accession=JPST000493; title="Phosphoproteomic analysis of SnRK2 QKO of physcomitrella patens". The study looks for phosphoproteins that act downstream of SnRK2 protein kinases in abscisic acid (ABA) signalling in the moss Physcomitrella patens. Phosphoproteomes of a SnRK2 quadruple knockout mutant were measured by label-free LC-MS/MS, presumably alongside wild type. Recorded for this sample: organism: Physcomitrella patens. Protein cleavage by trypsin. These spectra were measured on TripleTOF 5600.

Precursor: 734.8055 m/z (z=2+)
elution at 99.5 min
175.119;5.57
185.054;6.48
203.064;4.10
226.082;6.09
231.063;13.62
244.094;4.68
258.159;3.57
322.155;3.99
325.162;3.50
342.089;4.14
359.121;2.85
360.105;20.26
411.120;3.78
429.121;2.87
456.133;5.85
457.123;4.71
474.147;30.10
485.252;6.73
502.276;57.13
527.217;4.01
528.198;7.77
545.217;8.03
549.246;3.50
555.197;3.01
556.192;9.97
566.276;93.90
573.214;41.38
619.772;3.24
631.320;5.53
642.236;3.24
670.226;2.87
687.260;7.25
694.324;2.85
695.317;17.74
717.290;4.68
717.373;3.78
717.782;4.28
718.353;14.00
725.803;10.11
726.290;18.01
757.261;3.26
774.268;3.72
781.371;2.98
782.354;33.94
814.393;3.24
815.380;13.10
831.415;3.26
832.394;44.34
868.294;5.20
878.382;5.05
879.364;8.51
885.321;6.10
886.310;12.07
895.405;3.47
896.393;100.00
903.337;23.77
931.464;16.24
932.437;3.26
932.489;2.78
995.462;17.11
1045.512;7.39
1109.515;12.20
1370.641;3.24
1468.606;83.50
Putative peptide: DGADDVGIM[+15.9949]QEM[+15.9949]R (75%)
Observed mass: 1467.596 Da
Ion assignments: [(175.12, "y1"), (226.08, "b3-H2O"), (244.09, "b3"), (322.16, "y2"), (359.12, "b4"), (456.13, "b5-H2O"), (474.15, "b5"), (545.22, "a6"), (555.20, "b6-H2O"), (573.21, "b6"), (725.80, "prec-H2O²⁺"), (726.29, "y5"), (832.39, "y7-CH4SO"), (878.38, "y7-H2O"), (879.36, "y7-NH3"), (896.39, "y7"), (931.46, "y8-CH4SO"), (995.46, "y8"), (1468.61, "prec")]